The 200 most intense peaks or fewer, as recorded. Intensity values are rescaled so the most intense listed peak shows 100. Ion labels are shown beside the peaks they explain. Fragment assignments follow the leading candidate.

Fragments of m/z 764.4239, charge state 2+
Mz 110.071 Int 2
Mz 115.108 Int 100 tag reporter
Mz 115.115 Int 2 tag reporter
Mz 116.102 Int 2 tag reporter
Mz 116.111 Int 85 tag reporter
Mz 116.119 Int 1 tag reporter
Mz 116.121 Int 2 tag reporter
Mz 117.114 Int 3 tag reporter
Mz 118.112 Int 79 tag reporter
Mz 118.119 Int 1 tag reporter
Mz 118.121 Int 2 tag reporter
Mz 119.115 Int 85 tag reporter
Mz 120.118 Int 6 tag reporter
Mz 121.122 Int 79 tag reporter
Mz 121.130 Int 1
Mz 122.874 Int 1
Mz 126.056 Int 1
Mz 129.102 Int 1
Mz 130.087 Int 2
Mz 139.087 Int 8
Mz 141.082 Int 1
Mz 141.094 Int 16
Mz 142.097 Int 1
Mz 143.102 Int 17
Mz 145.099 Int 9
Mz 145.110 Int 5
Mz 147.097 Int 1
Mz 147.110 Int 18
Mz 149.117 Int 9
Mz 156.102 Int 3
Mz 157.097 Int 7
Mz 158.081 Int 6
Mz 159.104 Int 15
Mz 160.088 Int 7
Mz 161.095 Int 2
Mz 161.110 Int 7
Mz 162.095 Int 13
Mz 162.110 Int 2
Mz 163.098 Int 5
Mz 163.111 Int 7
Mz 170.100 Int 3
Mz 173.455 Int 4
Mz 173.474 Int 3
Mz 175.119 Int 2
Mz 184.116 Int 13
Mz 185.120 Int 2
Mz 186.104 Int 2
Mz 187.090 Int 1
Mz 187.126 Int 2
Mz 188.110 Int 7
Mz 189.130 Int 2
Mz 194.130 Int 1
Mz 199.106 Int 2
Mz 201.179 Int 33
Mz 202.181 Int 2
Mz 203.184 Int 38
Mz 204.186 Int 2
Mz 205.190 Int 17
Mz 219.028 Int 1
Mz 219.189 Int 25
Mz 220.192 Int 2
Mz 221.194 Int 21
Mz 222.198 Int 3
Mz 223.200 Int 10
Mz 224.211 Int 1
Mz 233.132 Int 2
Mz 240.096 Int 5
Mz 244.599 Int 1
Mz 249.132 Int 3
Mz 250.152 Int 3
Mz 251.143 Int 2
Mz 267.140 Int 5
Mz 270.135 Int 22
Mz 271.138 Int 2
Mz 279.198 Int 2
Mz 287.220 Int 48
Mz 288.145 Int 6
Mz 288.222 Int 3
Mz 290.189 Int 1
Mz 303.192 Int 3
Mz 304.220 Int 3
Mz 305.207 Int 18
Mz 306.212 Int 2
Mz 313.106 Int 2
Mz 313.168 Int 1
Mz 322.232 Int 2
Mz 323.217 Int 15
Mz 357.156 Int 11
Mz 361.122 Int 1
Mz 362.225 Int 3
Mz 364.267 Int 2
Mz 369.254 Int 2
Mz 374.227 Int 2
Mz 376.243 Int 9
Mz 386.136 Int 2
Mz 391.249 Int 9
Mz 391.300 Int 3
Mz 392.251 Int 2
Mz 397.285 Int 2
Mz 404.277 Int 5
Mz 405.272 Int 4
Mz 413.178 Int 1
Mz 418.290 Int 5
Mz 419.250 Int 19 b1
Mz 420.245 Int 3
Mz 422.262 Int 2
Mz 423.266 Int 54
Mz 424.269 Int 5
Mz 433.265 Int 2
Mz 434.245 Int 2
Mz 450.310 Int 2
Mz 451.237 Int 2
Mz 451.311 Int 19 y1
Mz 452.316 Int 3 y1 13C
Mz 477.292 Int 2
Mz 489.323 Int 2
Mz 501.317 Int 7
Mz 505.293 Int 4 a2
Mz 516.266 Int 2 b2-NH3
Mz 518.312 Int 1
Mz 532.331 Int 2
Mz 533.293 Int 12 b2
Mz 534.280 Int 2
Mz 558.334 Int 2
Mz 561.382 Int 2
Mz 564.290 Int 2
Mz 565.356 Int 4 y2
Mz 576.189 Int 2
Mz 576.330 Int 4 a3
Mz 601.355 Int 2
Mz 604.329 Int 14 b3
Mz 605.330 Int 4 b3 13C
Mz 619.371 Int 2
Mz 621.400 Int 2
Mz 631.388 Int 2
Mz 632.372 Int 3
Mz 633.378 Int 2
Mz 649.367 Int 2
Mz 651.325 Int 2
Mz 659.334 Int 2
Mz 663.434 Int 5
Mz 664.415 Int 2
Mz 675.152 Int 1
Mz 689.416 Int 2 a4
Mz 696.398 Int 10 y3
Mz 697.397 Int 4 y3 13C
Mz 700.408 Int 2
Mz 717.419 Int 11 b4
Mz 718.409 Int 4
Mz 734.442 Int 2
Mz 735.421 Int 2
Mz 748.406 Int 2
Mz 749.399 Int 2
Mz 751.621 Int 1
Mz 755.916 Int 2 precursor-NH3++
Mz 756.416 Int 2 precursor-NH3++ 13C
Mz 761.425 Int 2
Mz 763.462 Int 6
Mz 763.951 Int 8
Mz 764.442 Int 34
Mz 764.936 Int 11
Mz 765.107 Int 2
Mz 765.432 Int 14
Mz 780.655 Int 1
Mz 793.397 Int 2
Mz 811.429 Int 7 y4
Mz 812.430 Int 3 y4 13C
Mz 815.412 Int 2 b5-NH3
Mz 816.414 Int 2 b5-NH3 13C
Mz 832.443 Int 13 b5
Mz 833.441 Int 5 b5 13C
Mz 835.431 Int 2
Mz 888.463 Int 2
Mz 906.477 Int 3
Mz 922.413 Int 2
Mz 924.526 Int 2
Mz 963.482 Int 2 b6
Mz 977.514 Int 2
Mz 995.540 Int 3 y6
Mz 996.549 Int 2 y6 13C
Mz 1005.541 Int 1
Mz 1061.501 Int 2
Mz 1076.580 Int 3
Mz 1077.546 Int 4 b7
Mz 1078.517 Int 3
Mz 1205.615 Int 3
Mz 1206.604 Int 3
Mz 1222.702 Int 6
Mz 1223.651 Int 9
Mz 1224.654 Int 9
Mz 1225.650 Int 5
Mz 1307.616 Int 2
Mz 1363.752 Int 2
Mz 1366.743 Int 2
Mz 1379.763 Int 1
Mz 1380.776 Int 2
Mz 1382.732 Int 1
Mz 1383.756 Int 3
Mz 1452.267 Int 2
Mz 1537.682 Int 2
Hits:
- [iTRAQ8plex]-NNAIN[Deamidated]MNK[iTRAQ8plex], probability 50%
- [iTRAQ8plex]-NNALN[Deamidated]MNK[iTRAQ8plex], probability 50%
The I/L forms fit the peaks equally well.

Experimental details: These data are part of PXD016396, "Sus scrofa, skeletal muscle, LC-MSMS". The biological source of the sample is Sus scrofa domesticus. The sample: run type: fraction series; strain: Duroc x Landrace x Large White crossbred; material: longissimus dorsi skeletal muscle; multiplexed diets: control (1.31% lysine), lysine deficiency (0.83% lysine), lysine rescue, pooled reference; fraction: 10. Peptides were produced with trypsin as the protease. Which instrument and fragmentation? Orbitrap Fusion and HCD.